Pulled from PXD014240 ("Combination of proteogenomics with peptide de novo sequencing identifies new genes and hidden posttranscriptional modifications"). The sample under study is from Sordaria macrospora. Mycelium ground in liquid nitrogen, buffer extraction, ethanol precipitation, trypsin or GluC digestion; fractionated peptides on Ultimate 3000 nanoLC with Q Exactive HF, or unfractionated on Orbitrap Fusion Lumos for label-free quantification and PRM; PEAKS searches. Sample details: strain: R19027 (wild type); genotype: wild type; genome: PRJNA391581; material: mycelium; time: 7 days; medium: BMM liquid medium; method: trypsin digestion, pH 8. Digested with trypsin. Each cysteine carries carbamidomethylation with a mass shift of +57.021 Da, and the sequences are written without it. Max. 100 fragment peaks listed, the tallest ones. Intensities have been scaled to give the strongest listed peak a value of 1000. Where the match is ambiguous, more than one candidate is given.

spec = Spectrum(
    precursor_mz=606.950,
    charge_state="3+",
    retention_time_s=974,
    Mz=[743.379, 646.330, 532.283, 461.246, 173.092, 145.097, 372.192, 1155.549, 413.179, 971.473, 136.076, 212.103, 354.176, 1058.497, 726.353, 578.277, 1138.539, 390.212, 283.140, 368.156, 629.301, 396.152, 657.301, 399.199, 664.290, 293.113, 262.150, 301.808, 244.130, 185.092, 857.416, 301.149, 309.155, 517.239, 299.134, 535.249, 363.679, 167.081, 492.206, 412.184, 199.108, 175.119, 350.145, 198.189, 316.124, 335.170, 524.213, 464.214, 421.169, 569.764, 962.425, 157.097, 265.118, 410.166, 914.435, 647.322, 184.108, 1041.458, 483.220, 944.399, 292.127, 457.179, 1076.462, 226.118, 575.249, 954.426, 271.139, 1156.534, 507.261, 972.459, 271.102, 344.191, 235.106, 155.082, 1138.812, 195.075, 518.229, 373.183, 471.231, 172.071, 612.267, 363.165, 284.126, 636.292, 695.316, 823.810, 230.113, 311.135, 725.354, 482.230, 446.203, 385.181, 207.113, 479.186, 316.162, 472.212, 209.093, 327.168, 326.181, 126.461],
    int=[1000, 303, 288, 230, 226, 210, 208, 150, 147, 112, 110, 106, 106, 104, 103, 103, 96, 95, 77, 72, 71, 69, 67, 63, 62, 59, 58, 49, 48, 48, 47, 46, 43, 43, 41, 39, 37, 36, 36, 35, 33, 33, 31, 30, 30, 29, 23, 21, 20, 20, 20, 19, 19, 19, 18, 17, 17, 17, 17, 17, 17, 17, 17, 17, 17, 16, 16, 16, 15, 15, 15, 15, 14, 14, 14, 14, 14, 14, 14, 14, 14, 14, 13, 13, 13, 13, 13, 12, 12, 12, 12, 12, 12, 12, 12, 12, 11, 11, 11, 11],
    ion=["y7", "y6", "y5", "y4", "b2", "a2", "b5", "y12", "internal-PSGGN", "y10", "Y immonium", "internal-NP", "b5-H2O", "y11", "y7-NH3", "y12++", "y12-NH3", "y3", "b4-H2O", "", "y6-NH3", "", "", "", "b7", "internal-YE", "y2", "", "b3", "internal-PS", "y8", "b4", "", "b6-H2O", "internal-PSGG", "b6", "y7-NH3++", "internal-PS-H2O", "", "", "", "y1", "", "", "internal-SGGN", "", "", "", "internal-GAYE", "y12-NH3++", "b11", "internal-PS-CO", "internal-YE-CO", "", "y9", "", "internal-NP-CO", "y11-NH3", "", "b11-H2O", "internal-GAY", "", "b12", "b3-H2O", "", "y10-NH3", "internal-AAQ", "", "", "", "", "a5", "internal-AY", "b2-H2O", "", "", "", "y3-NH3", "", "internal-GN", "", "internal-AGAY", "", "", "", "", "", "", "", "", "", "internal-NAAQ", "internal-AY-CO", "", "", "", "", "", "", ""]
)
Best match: TAAGAYEPSGGNPNAAQSR
Estimated probability: 99%
PTMs: none
Elemental formula: C74H115N25O29
Theoretical neutral mass: 1817.8293 Da
Cleavages seen: 17 of 18
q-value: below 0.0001
Protein match: Acid phosphatase-like protein (SMACR_00998, A0A8S8ZP76)
Location: 81-99
Residues the ladder does not order: T1-A2